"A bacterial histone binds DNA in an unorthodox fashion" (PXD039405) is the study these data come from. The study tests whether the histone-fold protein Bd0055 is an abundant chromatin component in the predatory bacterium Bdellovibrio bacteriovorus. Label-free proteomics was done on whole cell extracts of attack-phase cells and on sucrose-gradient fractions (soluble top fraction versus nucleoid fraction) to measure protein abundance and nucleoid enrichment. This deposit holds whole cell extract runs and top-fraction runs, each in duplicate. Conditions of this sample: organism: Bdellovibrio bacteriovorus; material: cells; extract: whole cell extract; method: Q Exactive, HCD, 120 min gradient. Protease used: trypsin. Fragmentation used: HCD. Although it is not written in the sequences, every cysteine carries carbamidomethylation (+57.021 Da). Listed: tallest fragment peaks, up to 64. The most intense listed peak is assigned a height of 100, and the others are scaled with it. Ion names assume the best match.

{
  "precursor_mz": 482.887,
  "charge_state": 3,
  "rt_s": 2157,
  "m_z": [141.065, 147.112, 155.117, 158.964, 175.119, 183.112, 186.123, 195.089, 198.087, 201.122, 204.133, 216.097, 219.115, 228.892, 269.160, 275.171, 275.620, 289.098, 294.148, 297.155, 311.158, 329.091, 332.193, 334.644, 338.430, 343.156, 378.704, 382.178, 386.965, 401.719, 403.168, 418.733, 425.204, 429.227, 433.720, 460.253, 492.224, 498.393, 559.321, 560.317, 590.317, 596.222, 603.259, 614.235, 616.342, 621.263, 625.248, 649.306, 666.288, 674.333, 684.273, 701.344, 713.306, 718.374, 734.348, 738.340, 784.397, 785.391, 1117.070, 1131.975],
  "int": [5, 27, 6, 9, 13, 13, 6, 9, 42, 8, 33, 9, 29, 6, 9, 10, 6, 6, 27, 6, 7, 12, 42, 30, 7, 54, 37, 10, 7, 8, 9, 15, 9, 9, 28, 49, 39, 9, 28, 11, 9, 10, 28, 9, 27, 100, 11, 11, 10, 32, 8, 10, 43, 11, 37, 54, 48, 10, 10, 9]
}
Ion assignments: 147.11 y1 +K, 204.13 y2 +G, 275.17 y3 +A, 332.19 y4 +G, 492.22 y5 +C, 621.26 y6 +E, 734.35 y7 +I, 614.24 b6, 713.31 b7 +V, 186.12 y2-H2O, 603.26 y6-H2O, 141.07 b2-CH4SO, 198.09 b3-CH4SO, 596.22 b6-H2O, 649.31 b7-CH4SO, 289.10 CGA internal
Best hit: GM[+15.9949]GHSQVIECGAGK, confident
Modifications: oxidation on M2; Calculated mass: 1445.6391 Da; Share of listed intensity explained: 38%; Source protein: Malonyl CoA-acyl carrier protein transacylase (B9G79_09040, A0A1Z3N8D4); Residues: 274-287; Protein's organism: Bdellovibrio bacteriovorus; Order taken from the database: G1-Q6